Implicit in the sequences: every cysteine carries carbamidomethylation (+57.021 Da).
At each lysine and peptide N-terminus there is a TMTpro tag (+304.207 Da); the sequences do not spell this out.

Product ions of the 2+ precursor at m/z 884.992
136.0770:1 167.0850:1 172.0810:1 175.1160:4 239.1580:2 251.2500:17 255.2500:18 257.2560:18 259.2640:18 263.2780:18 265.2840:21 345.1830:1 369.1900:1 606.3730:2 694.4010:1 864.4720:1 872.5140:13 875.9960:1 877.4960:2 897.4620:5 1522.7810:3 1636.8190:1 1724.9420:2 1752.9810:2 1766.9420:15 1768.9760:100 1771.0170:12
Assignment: ASTAFDPSTVLLSR
Reliability: 60%
Neutral mass: 1767.969 Da
Peak assignments: 175.1160 is y1+, 872.5140 is y8+, 875.9960 is precursor-H2O++, 897.4620 is b6+, 1768.9760 is precursor+

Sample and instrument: The sample under study is from Cricetulus griseus. Conditions of this sample: run type: fraction series; strain: CHO-K1 GS; material: cells; extract: tryptic peptides, high pH reversed-phase fraction; fraction: fraction 4. Protease: trypsin. The instrument used was timsTOF Pro.